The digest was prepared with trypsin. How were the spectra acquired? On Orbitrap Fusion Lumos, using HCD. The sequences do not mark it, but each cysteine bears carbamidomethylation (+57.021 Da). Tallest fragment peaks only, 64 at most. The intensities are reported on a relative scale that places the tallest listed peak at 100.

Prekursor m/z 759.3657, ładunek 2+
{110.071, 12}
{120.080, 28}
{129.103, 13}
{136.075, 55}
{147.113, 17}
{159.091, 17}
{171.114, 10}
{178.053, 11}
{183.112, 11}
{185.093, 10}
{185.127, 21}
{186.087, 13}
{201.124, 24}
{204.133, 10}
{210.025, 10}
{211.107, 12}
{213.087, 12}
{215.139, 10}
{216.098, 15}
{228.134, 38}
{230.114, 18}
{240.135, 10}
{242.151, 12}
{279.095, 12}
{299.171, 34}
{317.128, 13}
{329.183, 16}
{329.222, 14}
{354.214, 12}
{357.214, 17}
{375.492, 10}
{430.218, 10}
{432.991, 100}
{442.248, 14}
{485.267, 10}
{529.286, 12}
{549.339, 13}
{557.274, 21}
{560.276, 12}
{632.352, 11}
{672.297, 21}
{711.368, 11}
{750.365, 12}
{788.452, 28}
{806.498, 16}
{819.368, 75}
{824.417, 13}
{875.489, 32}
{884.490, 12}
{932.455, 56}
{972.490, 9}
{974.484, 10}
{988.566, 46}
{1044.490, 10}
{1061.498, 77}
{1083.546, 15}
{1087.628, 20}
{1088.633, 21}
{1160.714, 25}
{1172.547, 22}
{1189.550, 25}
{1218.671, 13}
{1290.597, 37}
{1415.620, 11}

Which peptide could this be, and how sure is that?
LNTQEIFDDWAR[+10.0083]
Certainty: 0.99

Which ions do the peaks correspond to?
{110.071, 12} [unknown]
{120.080, 28} [immonium F]
{129.103, 13} [unknown]
{136.075, 55} [unknown]
{147.113, 17} [unknown]
{159.091, 17} [immonium W]
{171.114, 10} [unknown]
{178.053, 11} [unknown]
{183.112, 11} [unknown]
{185.093, 10} [unknown]
{185.127, 21} [y(1)]
{186.087, 13} [unknown]
{201.124, 24} [unknown]
{204.133, 10} [unknown]
{210.025, 10} [unknown]
{211.107, 12} [b(2)-NH3]
{213.087, 12} [unknown]
{215.139, 10} [unknown]
{216.098, 15} [unknown]
{228.134, 38} [b(2)]
{230.114, 18} [unknown]
{240.135, 10} [unknown]
{242.151, 12} [unknown]
{279.095, 12} [unknown]
{299.171, 34} [unknown]
{317.128, 13} [unknown]
{329.183, 16} [b(3)]
{329.222, 14} [unknown]
{354.214, 12} [unknown]
{357.214, 17} [unknown]
{375.492, 10} [unknown]
{430.218, 10} [unknown]
{432.991, 100} [unknown]
{442.248, 14} [y(3)]
{485.267, 10} [unknown]
{529.286, 12} [unknown]
{549.339, 13} [unknown]
{557.274, 21} [y(4)]
{560.276, 12} [unknown]
{632.352, 11} [unknown]
{672.297, 21} [y(5)]
{711.368, 11} [unknown]
{750.365, 12} [parent-H2O++]
{788.452, 28} [unknown]
{806.498, 16} [unknown]
{819.368, 75} [y(6)]
{824.417, 13} [unknown]
{875.489, 32} [unknown]
{884.490, 12} [unknown]
{932.455, 56} [y(7)]
{972.490, 9} [unknown]
{974.484, 10} [unknown]
{988.566, 46} [unknown]
{1044.490, 10} [unknown]
{1061.498, 77} [y(8)]
{1083.546, 15} [unknown]
{1087.628, 20} [unknown]
{1088.633, 21} [unknown]
{1160.714, 25} [unknown]
{1172.547, 22} [unknown]
{1189.550, 25} [y(9)]
{1218.671, 13} [unknown]
{1290.597, 37} [y(10)]
{1415.620, 11} [unknown]

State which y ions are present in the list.
y1, y3, y4, y5, y6, y7, y8, y9 and y10.